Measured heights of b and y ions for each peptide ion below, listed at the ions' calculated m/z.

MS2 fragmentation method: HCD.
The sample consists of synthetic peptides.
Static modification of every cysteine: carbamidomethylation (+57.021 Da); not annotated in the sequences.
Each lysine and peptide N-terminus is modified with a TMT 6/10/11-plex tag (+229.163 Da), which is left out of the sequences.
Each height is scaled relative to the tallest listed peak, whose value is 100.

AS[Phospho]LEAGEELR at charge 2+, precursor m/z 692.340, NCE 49
```
175.119; I=100 [y1]
288.203; I=60 [y2]
301.207; I=36 [b1]
417.246; I=11 [y3]
546.288; I=1 [y4]
603.310; I=2 [y5]
674.347; I=12 [y6]
710.332; I=2 [b4]
803.389; I=1 [y7]
```

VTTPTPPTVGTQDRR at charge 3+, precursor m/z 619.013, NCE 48
```
166.114; I=39 [y2++]
175.119; I=85 [y1]
329.239; I=66 [b1]
331.220; I=27 [y2]
366.691; I=1 [y6++]
416.225; I=3 [y7++]
430.286; I=69 [b2]
466.749; I=2 [y8++]
515.275; I=8 [y9++]
531.334; I=100 [b3]
563.802; I=5 [y10++]
675.353; I=4 [y5]
729.434; I=16 [b5]
732.375; I=2 [y6]
```

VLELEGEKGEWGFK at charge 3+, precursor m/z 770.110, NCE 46
```
329.239; I=100 [b1]
376.276; I=43 [y1]
442.323; I=49 [b2]
523.344; I=18 [y2]
571.365; I=84 [b3]
580.366; I=35 [y3]
655.387; I=3 [y7++]
684.449; I=23 [b4]
707.421; I=2 [b9++]
748.419; I=4 [y9++]
766.445; I=23 [y4]
771.943; I=3 [b10++]
812.940; I=2 [y10++]
813.492; I=20 [b5]
869.482; I=2 [y11++]
870.513; I=11 [b6]
895.488; I=5 [y5]
952.509; I=14 [y6]
999.556; I=11 [b7]
1309.767; I=1 [y7]
```

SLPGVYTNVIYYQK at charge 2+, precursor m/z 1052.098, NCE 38
```
317.202; I=100 [b1]
376.276; I=34 [y1]
430.286; I=76 [b2]
504.334; I=27 [y2]
527.339; I=3 [b3]
584.361; I=22 [b4]
667.398; I=32 [y3]
683.429; I=25 [b5]
830.461; I=36 [y4]
846.492; I=11 [b6]
943.545; I=19 [y5]
947.540; I=5 [b7]
1042.613; I=6 [y6]
1061.583; I=15 [b8]
1156.656; I=5 [y7]
1160.651; I=12 [b9]
1257.704; I=6 [y8]
1273.735; I=7 [b10]
1420.767; I=5 [y9]
1436.799; I=4 [b11]
1576.857; I=1 [y11]
1673.910; I=6 [y12]
```

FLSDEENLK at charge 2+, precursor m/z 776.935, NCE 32
```
376.276; I=69 [y1]
377.239; I=92 [b1]
489.360; I=31 [y2]
490.323; I=54 [b2]
577.355; I=23 [b3]
603.403; I=38 [y3]
692.382; I=100 [b4]
732.445; I=31 [y4]
821.424; I=31 [b5]
861.488; I=77 [y5]
950.467; I=38 [b6]
976.515; I=23 [y6]
1063.547; I=62 [y7]
1064.510; I=62 [b7]
1176.631; I=54 [y8]
1177.594; I=46 [b8]
```

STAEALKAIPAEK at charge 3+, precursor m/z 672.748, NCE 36
```
317.202; I=3 [b1]
337.208; I=2 [y4++]
376.276; I=7 [y1]
418.250; I=2 [b2]
489.287; I=2 [b3]
505.318; I=4 [y2]
576.355; I=3 [y3]
580.358; I=20 [b7++]
607.897; I=4 [y7++]
615.877; I=43 [b8++]
618.330; I=6 [b4]
664.439; I=2 [y8++]
672.419; I=73 [b9++]
673.408; I=100 [y4]
689.367; I=6 [b5]
699.958; I=4 [y9++]
756.464; I=2 [b11++]
764.479; I=2 [y10++]
786.492; I=6 [y5]
799.998; I=2 [y11++]
802.451; I=4 [b6]
820.985; I=3 [b12++]
850.522; I=3 [y12++]
857.529; I=6 [y6]
1159.709; I=2 [b7]
1214.787; I=1 [y7]
1230.746; I=3 [b8]
1343.830; I=4 [b9]
```

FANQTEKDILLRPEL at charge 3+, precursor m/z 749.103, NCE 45
```
132.102; I=4 [y1]
261.145; I=6 [y2]
358.197; I=43 [y3]
377.239; I=89 [b1]
448.276; I=50 [b2]
514.298; I=21 [y4]
562.319; I=42 [b3]
627.382; I=16 [y5]
639.366; I=9 [b7++]
690.377; I=25 [b4]
696.880; I=100 [b8++]
740.466; I=46 [y6]
753.422; I=12 [b9++]
791.425; I=11 [b5]
809.964; I=7 [b10++]
853.551; I=54 [y7]
866.506; I=4 [b11++]
920.468; I=15 [b6]
968.578; I=9 [y8]
1057.604; I=2 [b14++]
```

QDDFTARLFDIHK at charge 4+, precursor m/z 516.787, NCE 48
```
120.081; I=37 [imm(F)]
257.171; I=74 [y2++]
313.713; I=3 [y3++]
358.229; I=11 [b1]
376.276; I=100 [y1]
473.256; I=17 [b2]
513.335; I=21 [y2]
532.272; I=14 [b7++]
588.283; I=36 [b3]
588.814; I=2 [b8++]
626.419; I=2 [y3]
662.348; I=4 [b9++]
719.862; I=21 [b10++]
735.351; I=6 [b4]
836.399; I=5 [b5]
907.436; I=3 [b6]
```

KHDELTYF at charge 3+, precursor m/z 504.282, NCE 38
```
166.086; I=34 [y1]
294.218; I=2 [b1++]
329.150; I=9 [y2]
362.747; I=9 [b2++]
420.261; I=79 [b3++]
484.782; I=100 [b4++]
541.324; I=43 [b5++]
587.428; I=3 [b1]
591.848; I=17 [b6++]
673.379; I=2 [b7++]
```

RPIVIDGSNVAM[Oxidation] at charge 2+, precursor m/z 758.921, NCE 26
```
166.053; I=21 [y1]
237.090; I=27 [y2]
336.159; I=5 [y3]
386.271; I=8 [b1]
450.202; I=2 [y4]
462.297; I=33 [b6++]
534.324; I=2 [b8++]
591.346; I=48 [b9++]
594.255; I=12 [y6]
596.408; I=2 [b3]
640.880; I=76 [b10++]
676.398; I=100 [b11++]
695.477; I=4 [b4]
709.282; I=2 [y7]
808.561; I=7 [b5]
822.366; I=3 [y8]
923.588; I=35 [b6]
980.609; I=2 [b7]
1067.641; I=6 [b8]
1131.571; I=4 [y11]
1181.684; I=19 [b9]
1280.752; I=29 [b10]
1351.790; I=18 [b11]
```

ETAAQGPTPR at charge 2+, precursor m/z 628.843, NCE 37
```
175.119; I=26 [y1]
272.172; I=28 [y2]
359.213; I=58 [b1]
460.260; I=27 [b2]
470.272; I=8 [y4]
527.294; I=25 [y5]
531.298; I=45 [b3]
602.335; I=67 [b4]
655.352; I=10 [y6]
726.389; I=24 [y7]
730.393; I=82 [b5]
787.415; I=100 [b6]
797.426; I=38 [y8]
884.468; I=6 [b7]
898.474; I=95 [y9]
985.515; I=51 [b8]
```

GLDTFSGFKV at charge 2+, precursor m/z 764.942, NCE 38
```
287.192; I=26 [b1]
400.276; I=19 [b2]
475.344; I=25 [y2]
515.303; I=100 [b3]
616.350; I=23 [b4]
622.413; I=10 [y3]
679.434; I=21 [y4]
706.403; I=20 [b9++]
763.419; I=18 [b5]
766.466; I=27 [y5]
850.451; I=10 [b6]
907.472; I=12 [b7]
913.534; I=11 [y6]
1014.582; I=25 [y7]
1054.541; I=10 [b8]
1129.609; I=8 [y8]
1242.693; I=3 [y9]
```